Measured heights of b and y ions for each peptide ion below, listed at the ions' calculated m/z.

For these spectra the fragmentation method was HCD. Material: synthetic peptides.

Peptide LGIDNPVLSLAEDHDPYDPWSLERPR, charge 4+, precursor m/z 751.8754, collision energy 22
171.113	19	b2+
175.119	1	y1+
214.640	5	y3++
272.172	1	y2+
284.197	21	b3+
399.224	48	b4+
428.273	1	y3+
513.267	31	b5+
520.785	89	y8++
556.602	5	y13+++
594.945	3	y14+++
610.320	2	b6+
637.959	2	y15+++
661.638	4	y16+++
699.333	5	y17+++
708.357	24	y11++
728.343	23	y18+++
737.880	7	b14++
765.870	3	y12++
766.038	15	y19+++
795.394	3	b15++
799.061	10	y20+++
822.472	2	b8+
831.412	100	y21+++
834.400	3	y13++
869.426	36	y22+++
891.913	2	y14++
907.768	57	y23+++
911.777	3	b24+++
945.463	9	y24+++
956.435	2	y15++
964.470	22	y25+++
982.965	10	b18++
991.953	2	y16++
1022.588	1	b10+
1040.564	1	y8+
1048.495	1	y17++
1246.614	1	y21++

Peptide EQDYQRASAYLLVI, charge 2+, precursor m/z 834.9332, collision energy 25
132.102	2	y1+
231.170	25	y2+
258.108	4	b2+
344.254	2	y3+
525.236	9	b9++
606.768	55	b10++
663.310	100	b11++
719.852	51	b12++
769.386	16	b13++
978.428	4	b8+
1049.465	9	b9+
1212.528	15	b10+
1325.612	26	b11+
1438.696	19	b12+

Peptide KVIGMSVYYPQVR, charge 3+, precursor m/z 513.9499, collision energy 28
175.119	5	y1+
250.153	23	y4++
274.187	1	y2+
308.678	1	b6++
331.685	8	y5++
341.255	1	b3+
358.212	1	b7++
398.276	1	b4+
402.246	4	y3+
413.216	2	y6++
439.744	1	b8++
499.299	100	y4+
529.317	4	b5+
616.349	13	b6+
662.362	27	y5+
706.374	1	y12++
715.417	31	b7+
825.425	24	y6+
878.480	26	b8+
924.494	1	y7+
1041.544	3	b9+

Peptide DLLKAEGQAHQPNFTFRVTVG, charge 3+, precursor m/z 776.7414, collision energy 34
175.108	4	y2+
229.118	77	b2+
342.202	11	b3+
428.232	2	b8++
470.297	2	b4+
531.325	4	y5+
532.280	22	b10++
569.306	6	y10++
596.309	22	b11++
670.377	7	b6+
701.857	4	b13++
701.865	4	y12++
727.398	5	b7+
737.383	4	y13++
779.441	12	y7+
829.924	5	y15++
855.457	5	b8+
894.445	4	y16++
926.494	22	b9+
926.509	22	y8+
929.963	13	y17++
994.011	7	y18++
1040.552	9	y9+
1063.553	8	b10+
1137.605	100	y10+
1265.664	9	y11+

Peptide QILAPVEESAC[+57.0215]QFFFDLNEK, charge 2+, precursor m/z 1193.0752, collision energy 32
242.150	100	b2+
355.234	81	b3+
390.198	22	y3+
426.271	30	b4+
503.282	29	y4+
618.309	48	y5+
765.378	31	y6+
912.446	39	y7+
1059.515	36	y8+
1187.573	17	y9+
1347.604	26	y10+
1418.641	15	y11+
1505.673	26	y12+
1634.716	13	y13+
1763.758	21	y14+
1959.879	56	y16+

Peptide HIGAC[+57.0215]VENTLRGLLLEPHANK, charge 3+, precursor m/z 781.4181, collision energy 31
147.113	12	y1+
251.150	71	b2+
261.156	14	y2+
308.172	3	b3+
332.193	12	y3+
379.209	3	b4+
566.305	39	y5+
695.347	4	y6+
711.370	11	b13++
767.912	5	b14++
808.431	6	y7+
824.454	12	b15++
888.975	39	b16++
902.507	6	y16++
982.523	13	y17++
1046.552	100	y19++
1103.094	21	y20++